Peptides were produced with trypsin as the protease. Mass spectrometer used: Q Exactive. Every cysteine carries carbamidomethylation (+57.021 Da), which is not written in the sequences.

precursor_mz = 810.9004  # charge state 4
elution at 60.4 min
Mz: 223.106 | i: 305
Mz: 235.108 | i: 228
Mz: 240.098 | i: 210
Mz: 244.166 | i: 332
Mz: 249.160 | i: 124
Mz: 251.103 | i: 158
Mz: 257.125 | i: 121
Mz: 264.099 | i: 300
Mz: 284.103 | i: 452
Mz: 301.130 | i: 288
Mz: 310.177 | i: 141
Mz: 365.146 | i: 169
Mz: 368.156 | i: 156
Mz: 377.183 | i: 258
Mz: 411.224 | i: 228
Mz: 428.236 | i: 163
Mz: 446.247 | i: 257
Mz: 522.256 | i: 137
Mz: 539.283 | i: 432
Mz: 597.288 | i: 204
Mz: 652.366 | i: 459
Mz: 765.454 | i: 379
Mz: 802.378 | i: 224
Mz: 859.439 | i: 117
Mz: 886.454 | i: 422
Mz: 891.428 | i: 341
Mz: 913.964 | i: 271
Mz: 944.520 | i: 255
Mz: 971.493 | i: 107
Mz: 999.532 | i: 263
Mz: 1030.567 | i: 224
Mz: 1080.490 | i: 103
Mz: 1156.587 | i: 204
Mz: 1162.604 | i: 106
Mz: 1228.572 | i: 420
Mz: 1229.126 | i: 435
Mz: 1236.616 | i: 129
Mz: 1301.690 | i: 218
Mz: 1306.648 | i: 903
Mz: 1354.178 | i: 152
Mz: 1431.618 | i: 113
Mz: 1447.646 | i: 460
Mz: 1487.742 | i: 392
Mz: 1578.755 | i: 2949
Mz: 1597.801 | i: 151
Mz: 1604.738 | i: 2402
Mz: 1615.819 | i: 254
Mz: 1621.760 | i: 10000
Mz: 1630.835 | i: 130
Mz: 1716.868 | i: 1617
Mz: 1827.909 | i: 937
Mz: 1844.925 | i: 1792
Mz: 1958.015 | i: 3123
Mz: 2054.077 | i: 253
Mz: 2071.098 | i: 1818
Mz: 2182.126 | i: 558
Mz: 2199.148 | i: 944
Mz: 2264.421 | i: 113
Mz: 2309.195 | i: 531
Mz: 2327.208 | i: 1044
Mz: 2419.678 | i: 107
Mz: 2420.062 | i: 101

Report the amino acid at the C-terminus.
Lysine, symbol K.

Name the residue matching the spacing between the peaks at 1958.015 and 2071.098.
The gap is 113.083, which matches leucine or isoleucine (L/I), residue mass 113.084.

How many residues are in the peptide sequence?
Peptide length = 26 residues.

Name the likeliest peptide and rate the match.
AYWNSYEQQLLQTQADRDQHLIQTYK (99%)

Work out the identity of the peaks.
223.106 = SY-CO internal; 235.108 = b2; 251.103 = SY internal; 257.125 = QQ internal; 301.130 = WN internal; 310.177 = y2; 365.146 = NSY internal; 411.224 = y3; 522.256 = y4-NH3; 539.283 = y4; 652.366 = y5; 765.454 = y6; 913.964 = y15-H2O^2+; 1030.567 = y8; 1301.690 = y10; 1597.801 = y13-H2O; 1615.819 = y13; 1716.868 = y14; 1827.909 = y15-NH3; 1844.925 = y15; 1958.015 = y16; 2054.077 = y17-NH3; 2071.098 = y17; 2182.126 = y18-NH3; 2199.148 = y18; 2309.195 = y19-H2O; 2327.208 = y19

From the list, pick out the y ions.
y2, y3, y4, y5, y6, y8, y10, y13, y14, y15, y16, y17, y18 and y19.

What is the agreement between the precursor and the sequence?
With a calculated m/z of 810.8982, the error comes to +2.7 ppm.

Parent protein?
Dipeptidase (TPHV1_60001, A0A0B7GWY2, Treponema phagedenis), residues 113 to 138.

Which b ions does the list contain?
b2.